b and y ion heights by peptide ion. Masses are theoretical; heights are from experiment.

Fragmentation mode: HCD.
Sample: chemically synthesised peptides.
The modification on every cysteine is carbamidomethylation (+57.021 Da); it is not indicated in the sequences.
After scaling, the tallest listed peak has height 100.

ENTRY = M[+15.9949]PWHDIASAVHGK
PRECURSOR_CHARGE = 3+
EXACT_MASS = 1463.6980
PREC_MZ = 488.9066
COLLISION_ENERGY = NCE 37
147.113 : 15 = y1
171.100 : 2 = y3^2+
204.134 : 37 = y2
284.620 : 8 = b4^2+
299.669 : 10 = y6^2+
341.193 : 100 = y3
342.134 : 33 = b5^2+
398.676 : 2 = b6^2+
431.175 : 9 = b3
434.195 : 3 = b7^2+
440.262 : 27 = y4
511.299 : 22 = y5
517.773 : 12 = y10^2+
568.234 : 7 = b4
598.331 : 61 = y6
610.812 : 2 = y11^2+
669.368 : 53 = y7
683.261 : 33 = b5
782.452 : 10 = y8
796.345 : 6 = b6
867.382 : 3 = b7
897.479 : 10 = y9
1034.538 : 4 = y10

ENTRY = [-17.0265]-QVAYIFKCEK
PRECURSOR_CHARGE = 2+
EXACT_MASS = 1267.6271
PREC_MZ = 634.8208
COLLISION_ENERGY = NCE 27
147.113 : 13 = y1
211.108 : 2 = b2
276.155 : 4 = y2
282.145 : 11 = b3
356.178 : 2 = y5^2+
412.720 : 14 = y6^2+
436.186 : 24 = y3
445.208 : 58 = b4
494.252 : 36 = y7^2+
529.771 : 33 = y8^2+
558.292 : 19 = b5
564.281 : 28 = y4
579.305 : 2 = y9^2+
705.361 : 3 = b6
711.349 : 100 = y5
824.433 : 62 = y6
987.497 : 11 = y7
993.486 : 2 = b8
1058.534 : 4 = y8
1122.529 : 8 = b9

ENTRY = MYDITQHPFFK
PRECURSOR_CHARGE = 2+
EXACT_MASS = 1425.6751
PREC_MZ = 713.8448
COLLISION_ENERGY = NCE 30
147.113 : 15 = y1
294.181 : 21 = y2
295.111 : 30 = b2
410.138 : 100 = b3
441.250 : 12 = y3
452.737 : 5 = y7^2+
509.279 : 10 = y8^2+
523.222 : 6 = b4
538.302 : 100 = y4
566.793 : 22 = y9^2+
624.270 : 4 = b5
648.325 : 28 = y10^2+
675.361 : 27 = y5
752.328 : 2 = b6
803.420 : 16 = y6
889.387 : 16 = b7
904.468 : 83 = y7
1017.552 : 28 = y8
1132.579 : 85 = y9
1280.577 : 6 = b10
1295.642 : 17 = y10

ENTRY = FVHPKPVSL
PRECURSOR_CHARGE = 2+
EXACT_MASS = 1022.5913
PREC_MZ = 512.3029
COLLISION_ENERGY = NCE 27
110.071 : 20 = immonium H
132.102 : 6 = y1
219.134 : 17 = y2
247.144 : 7 = b2
384.203 : 65 = b3
389.235 : 100 = y7^2+
403.240 : 8 = b7^2+
415.255 : 25 = y4
438.769 : 5 = y8^2+
446.756 : 8 = b8^2+
543.350 : 6 = y5
609.351 : 3 = b5
640.403 : 74 = y6
777.462 : 20 = y7
805.472 : 17 = b7
892.504 : 3 = b8

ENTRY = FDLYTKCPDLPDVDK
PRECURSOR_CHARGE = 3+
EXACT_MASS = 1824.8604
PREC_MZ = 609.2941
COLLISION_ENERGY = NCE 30
147.113 : 15 = y1
262.140 : 21 = y2
263.103 : 100 = b2
287.148 : 17 = y5^2+
361.208 : 22 = y3
376.187 : 25 = b3
449.729 : 13 = y8^2+
476.235 : 7 = y4
529.745 : 12 = y9^2+
539.250 : 2 = b4
570.755 : 3 = b9^2+
573.288 : 85 = y5
593.792 : 31 = y10^2+
640.298 : 3 = b5
644.316 : 50 = y11^2+
686.372 : 33 = y6
725.848 : 63 = y12^2+
782.390 : 60 = y13^2+
801.399 : 10 = y7
839.903 : 41 = y14^2+
898.452 : 86 = y8
928.423 : 6 = b7
1058.482 : 46 = y9
1140.503 : 8 = b9
1186.577 : 7 = y10
1287.625 : 6 = y11

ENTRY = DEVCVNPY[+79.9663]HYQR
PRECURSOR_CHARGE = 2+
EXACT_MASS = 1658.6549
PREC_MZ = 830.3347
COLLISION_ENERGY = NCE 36
175.119 : 30 = y1
245.077 : 84 = b2
303.178 : 13 = y2
344.145 : 32 = b3
466.241 : 17 = y3
472.195 : 29 = y6^2+
504.176 : 13 = b4
529.216 : 4 = y7^2+
603.300 : 21 = y4
658.766 : 4 = y9^2+
846.329 : 5 = y5
943.382 : 100 = y6
1057.425 : 49 = y7
1156.494 : 24 = y8
1316.524 : 7 = y9

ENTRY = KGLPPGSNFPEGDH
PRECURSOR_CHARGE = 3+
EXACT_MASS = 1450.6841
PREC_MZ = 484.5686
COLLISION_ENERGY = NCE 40
156.077 : 100 = y1
186.124 : 3 = b2
271.104 : 10 = y2
277.614 : 16 = y5^2+
299.208 : 14 = b3
328.125 : 24 = y3
396.261 : 17 = b4
457.168 : 15 = y4
550.335 : 8 = b6
554.221 : 40 = y5
637.367 : 5 = b7
701.289 : 2 = y6
751.410 : 20 = b8

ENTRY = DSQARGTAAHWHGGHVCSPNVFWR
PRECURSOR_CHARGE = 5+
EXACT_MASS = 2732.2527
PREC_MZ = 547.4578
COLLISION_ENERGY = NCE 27
175.119 : 10 = y1
203.066 : 7 = b2
254.637 : 14 = y3^2+
279.635 : 2 = b5^2+
304.171 : 4 = y4^2+
361.198 : 82 = y2
409.719 : 5 = y6^2+
498.236 : 4 = b10^2+
508.267 : 100 = y3
518.246 : 2 = y13^3+
523.907 : 4 = b15^3+
533.250 : 2 = y8^2+
556.929 : 3 = b16^3+
580.272 : 3 = y14^3+
582.785 : 2 = y9^2+
591.276 : 5 = b11^2+
607.335 : 25 = y4
610.273 : 11 = b17^3+
639.284 : 25 = b18^3+
651.314 : 13 = y10^2+
659.805 : 3 = b12^2+
671.635 : 5 = b19^3+
708.336 : 2 = y12^2+
709.649 : 90 = b20^3+
721.378 : 7 = y5
726.006 : 2 = y19^3+
742.672 : 6 = b21^3+
776.865 : 6 = y13^2+
785.356 : 9 = b15^2+
818.431 : 9 = y6
834.891 : 11 = b16^2+
858.406 : 3 = b9
869.905 : 4 = y14^2+
905.463 : 4 = y7
914.906 : 3 = b17^2+
958.422 : 6 = b18^2+
995.465 : 2 = b10
1063.970 : 2 = b20^2+
1065.493 : 3 = y8

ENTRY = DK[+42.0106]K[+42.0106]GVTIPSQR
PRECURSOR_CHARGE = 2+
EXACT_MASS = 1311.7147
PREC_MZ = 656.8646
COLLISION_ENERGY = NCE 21
175.119 : 2 = y1
286.140 : 16 = b2
390.210 : 2 = y3
456.245 : 29 = b3
487.262 : 100 = y4
513.267 : 7 = b4
514.298 : 9 = y9^2+
599.351 : 3 = y10^2+
600.346 : 11 = y5
612.335 : 20 = b5
701.394 : 35 = y6
713.383 : 9 = b6
800.462 : 6 = y7
826.467 : 21 = b7
857.484 : 38 = y8
1027.589 : 22 = y9

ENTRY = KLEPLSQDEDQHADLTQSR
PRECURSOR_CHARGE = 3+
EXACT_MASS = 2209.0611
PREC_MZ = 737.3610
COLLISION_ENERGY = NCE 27
242.186 : 6 = b2
371.229 : 31 = b3
464.236 : 12 = y8^2+
491.257 : 6 = y4
528.265 : 12 = y9^2+
604.341 : 12 = y5
650.300 : 12 = y11^2+
710.839 : 19 = b12^2+
719.368 : 19 = y6
746.357 : 12 = b13^2+
790.405 : 31 = y7
803.871 : 6 = b14^2+
815.359 : 19 = y14^2+
871.901 : 6 = y15^2+
920.427 : 100 = y16^2+
927.464 : 6 = y8
984.948 : 25 = y17^2+
1041.490 : 19 = y18^2+
1155.553 : 12 = b10
1283.611 : 6 = b11

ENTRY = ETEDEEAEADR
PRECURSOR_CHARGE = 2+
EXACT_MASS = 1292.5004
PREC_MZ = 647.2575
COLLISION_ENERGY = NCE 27
175.119 : 12 = y1
231.098 : 21 = b2
290.146 : 17 = y2
360.140 : 4 = b3
361.183 : 51 = y3
467.691 : 2 = y8^2+
475.167 : 6 = b4
490.226 : 57 = y4
532.212 : 5 = y9^2+
561.263 : 100 = y5
582.736 : 7 = y10^2+
604.210 : 6 = b5
690.305 : 83 = y6
733.252 : 3 = b6
804.289 : 2 = b7
819.348 : 38 = y7
933.332 : 1 = b8
934.375 : 54 = y8
1063.417 : 37 = y9
1164.465 : 2 = y10